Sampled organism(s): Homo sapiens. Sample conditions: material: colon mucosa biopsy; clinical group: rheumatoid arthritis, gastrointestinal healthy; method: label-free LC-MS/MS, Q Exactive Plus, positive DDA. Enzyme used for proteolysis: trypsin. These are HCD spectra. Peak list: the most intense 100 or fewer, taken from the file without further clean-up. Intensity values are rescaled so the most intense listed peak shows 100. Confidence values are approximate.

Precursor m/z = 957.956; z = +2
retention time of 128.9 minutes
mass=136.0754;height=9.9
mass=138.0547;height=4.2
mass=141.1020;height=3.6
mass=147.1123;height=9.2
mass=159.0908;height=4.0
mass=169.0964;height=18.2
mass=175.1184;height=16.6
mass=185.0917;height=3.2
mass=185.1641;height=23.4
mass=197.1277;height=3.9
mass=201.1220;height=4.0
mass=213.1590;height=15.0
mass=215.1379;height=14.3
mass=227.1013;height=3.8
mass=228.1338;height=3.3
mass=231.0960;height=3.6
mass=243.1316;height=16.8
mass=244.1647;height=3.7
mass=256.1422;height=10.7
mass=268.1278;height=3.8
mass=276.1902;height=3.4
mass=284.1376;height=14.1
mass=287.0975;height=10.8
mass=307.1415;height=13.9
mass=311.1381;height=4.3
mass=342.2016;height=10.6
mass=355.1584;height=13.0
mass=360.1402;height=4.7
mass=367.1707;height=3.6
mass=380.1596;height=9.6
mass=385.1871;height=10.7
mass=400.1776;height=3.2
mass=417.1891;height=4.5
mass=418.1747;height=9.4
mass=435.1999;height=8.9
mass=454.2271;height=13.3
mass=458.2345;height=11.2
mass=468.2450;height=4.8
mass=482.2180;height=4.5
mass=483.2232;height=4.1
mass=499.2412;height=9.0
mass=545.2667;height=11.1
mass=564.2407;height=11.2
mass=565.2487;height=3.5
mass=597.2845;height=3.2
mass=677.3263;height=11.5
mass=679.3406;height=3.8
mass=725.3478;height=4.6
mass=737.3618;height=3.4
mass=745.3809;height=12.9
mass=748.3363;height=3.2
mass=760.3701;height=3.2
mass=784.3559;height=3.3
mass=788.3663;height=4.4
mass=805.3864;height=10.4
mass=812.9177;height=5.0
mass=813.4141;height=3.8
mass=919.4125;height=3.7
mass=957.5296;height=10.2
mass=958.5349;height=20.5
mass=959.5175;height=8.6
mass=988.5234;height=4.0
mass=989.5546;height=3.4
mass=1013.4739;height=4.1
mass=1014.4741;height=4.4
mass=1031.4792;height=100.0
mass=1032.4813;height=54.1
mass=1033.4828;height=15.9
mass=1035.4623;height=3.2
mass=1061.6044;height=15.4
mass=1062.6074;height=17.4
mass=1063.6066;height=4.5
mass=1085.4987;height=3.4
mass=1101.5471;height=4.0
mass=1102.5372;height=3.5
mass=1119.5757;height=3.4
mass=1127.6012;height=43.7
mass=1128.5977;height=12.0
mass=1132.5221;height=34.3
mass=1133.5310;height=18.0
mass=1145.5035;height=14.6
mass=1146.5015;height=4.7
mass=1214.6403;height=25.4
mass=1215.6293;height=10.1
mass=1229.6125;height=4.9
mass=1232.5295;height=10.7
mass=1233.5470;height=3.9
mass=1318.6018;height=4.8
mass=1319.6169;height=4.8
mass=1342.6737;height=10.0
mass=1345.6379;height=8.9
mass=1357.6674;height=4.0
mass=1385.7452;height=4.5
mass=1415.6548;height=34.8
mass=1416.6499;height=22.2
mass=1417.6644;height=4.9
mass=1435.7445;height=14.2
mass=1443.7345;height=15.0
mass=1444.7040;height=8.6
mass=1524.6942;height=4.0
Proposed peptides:
  VIGDNPWTPEQLEQC(cam)K via the M+1 peak (very likely, 85%)
Molecular formula: C83H128N22O28S
Calculated monoisotopic mass: 1912.8989 Da
Share of listed intensity explained: 45%
Bond coverage: 11 of 15
Species: Homo sapiens
Observed mass: 1913.897 Da (M+1 peak)
Stretches of unproven order: V1-I2, G3-N5, P9-E10
Explained peaks:
| m/z | ion |
|---|---|
| 1031.4792 | y8 |
| 1032.4813 | y8 isotope |
| 1415.6548 | y11 |
| 1132.5221 | y9 |
| 185.1641 | a2 |
| 1416.6499 | y11 isotope |
| 1133.5310 | y9 isotope |
| 1033.4828 | y8 2nd isotope |
| 213.1590 | b2 |
| 307.1415 | y2 |
| 355.1584 | int(PEQ) |
| 677.3263 | y5 |
| 564.2407 | y4 |
| 287.0975 | int(GDN) |
| 385.1871 | int(PWT) |
| 805.3864 | y6 |
| 418.1747 | y3-NH3 |
| 147.1123 | y1 |
| 435.1999 | y3 |
| 1417.6644 | y11 2nd isotope |
| 468.2450 | int(PEQL) |
| 1318.6018 | y10 |
| 725.3478 | int(PEQLEQ) |
| 482.2180 | b5-NH3 |
| 417.1891 | y3-H2O |
| 1014.4741 | y8-H2O isotope |
| 1013.4739 | y8-H2O |
| 159.0908 | immonium W |
| 565.2487 | y4 isotope |
| 400.1776 | int(IGDN) |
| 597.2845 | int(PEQLE) |